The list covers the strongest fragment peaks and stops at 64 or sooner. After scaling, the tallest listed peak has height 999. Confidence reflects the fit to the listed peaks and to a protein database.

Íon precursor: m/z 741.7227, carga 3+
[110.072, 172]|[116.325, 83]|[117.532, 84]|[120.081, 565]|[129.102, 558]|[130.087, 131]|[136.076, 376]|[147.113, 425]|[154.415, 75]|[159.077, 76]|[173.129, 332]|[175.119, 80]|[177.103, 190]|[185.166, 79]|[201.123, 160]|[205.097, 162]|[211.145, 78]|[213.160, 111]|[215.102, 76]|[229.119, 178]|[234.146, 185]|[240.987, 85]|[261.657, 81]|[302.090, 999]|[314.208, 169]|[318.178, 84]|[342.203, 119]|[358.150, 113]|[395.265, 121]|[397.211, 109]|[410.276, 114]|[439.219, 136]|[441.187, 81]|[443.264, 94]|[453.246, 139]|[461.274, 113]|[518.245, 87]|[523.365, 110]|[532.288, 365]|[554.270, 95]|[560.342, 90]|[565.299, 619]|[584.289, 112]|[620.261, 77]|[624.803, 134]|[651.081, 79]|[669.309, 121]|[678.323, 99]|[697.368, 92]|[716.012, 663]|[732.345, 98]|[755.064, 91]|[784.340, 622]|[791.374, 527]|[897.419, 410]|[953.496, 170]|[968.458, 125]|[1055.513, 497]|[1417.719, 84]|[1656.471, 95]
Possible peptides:
* GFLNDVKPALLSALDTEYEK (90%)
Precursor error: -0.4 ppm; Matched intensity: 37%; Cleavages seen: 8 of 19; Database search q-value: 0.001
Ions assigned:
- imm F, 120.081
- y1-18, 129.102
- y1-17, 130.087
- imm Y, 136.076
- y1, 147.113
- a2, 177.103
- b2, 205.097
- int(LLS), 314.208
- b3, 318.178
- int(PALL), 395.265
- int(KPAL), 410.276
- y3, 439.219
- y5, 669.309
- y6, 784.340
- y7, 897.419
- y17^2+, 953.496
- y8, 968.458

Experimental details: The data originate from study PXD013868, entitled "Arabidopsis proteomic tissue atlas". The sample was sourced from Arabidopsis thaliana. The sample: strain: Columbia-0; genotype: wild type. For digestion, trypsin was used. Instrument used: Q Exactive HF. Fragmentation used: HCD.